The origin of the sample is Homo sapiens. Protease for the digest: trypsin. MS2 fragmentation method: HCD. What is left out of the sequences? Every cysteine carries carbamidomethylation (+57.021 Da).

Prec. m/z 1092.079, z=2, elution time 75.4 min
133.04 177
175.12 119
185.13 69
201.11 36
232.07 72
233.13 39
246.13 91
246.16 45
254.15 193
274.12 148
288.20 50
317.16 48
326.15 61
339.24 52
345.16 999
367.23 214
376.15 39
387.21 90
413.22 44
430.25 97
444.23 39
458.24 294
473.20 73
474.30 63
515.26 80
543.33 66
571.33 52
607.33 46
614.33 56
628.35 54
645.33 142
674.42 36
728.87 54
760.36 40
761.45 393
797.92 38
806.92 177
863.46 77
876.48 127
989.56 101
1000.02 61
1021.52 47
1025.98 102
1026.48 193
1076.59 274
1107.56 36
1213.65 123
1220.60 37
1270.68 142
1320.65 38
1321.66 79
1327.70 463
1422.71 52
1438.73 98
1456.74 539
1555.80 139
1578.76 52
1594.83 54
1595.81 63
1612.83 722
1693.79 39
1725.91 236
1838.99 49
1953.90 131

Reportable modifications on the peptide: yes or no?
No modification to report.

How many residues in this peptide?
Length: 21 residues.

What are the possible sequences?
{"LACLIGVEGGHSLDSSLSVLR": 0.99}

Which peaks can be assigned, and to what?
133.04 = imm C(cam), 175.12 = y1, 185.13 = b2, 232.07 = AC internal, 246.13 = CL-CO internal, 274.12 = CL internal, 288.20 = y2, 317.16 = a3, 345.16 = b3, 387.21 = CLI internal, 430.25 = a4, 444.23 = CLIG internal, 458.24 = b4, 474.30 = y4, 543.33 = a5, 571.33 = b5, 607.33 = y11++, 628.35 = b6, 674.42 = y6, 728.87 = y14++, 761.45 = y7, 797.92 = y16-H2O++, 806.92 = y16++, 863.46 = y17++, 876.48 = y8, 989.56 = y9, 1000.02 = y19++, 1076.59 = y10, 1107.56 = b11, 1213.65 = y11, 1270.68 = y12, 1327.70 = y13, 1422.71 = b14, 1438.73 = y14-H2O, 1456.74 = y14, 1555.80 = y15, 1578.76 = b16-H2O, 1594.83 = y16-H2O, 1595.81 = y16-NH3, 1612.83 = y16, 1725.91 = y17, 1838.99 = y18